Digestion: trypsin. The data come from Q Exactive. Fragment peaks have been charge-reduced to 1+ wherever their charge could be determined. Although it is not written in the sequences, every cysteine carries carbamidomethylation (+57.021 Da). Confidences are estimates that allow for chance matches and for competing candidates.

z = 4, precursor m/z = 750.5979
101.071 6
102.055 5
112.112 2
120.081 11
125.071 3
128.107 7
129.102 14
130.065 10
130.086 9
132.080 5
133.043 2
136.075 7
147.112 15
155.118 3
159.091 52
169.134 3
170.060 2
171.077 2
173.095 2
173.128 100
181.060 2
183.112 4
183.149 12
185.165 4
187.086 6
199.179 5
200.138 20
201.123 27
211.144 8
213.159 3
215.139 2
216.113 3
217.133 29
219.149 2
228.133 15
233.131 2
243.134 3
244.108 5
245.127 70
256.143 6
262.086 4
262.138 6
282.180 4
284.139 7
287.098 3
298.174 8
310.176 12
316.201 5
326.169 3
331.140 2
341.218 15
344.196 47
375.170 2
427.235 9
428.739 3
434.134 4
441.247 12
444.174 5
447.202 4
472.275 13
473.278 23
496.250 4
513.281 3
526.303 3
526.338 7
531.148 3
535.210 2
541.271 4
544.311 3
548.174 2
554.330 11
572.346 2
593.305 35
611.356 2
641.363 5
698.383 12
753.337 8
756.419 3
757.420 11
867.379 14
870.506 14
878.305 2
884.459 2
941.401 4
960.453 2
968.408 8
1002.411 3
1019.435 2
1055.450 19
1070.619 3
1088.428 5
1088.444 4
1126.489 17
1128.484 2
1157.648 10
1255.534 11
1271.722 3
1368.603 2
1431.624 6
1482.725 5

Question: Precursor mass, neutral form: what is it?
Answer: 2998.362 Da, found by subtracting 1.00728 from the m/z and multiplying the difference by 4.

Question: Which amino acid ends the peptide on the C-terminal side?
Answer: K = lysine.

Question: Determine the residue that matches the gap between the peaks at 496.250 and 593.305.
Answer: The peaks are 97.055 apart, matching proline (P) with residue mass 97.053.

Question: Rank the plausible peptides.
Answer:
1. TVPFVPISGWNGDNM(ox)IEASTNCPWYK, probability 0.98

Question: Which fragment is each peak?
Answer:
102.055: Imm-E
120.081: Imm-F
129.102: y1-H2O
130.086: y1-NH3
133.043: Imm-C(cam)
136.075: Imm-Y
147.112: y1
159.091: Imm-W
173.128: a2
183.112: b2-H2O
183.149: int PI-CO
201.123: b2
211.144: int PI
215.139: int IE-CO
216.113: int GW-CO
217.133: int PF-CO
243.134: int IE
244.108: int GW
245.127: int PF
256.143: int PW-CO
262.086: int NM(ox)
284.139: int PW
287.098: int NGD
298.174: b3
310.176: y2
331.140: int SGW
344.196: int VPF
375.170: int NM(ox)I
427.235: b4-H2O
434.134: int GDNM(ox)
441.247: int PFVP
447.202: int PWY
496.250: y3
526.303: b5-H2O
541.271: int PISGW
544.311: b5
554.330: int PFVPI
593.305: y4
641.363: b6
753.337: y5
867.379: y6
1055.450: y8
1126.489: y9
1255.534: y10
1368.603: y11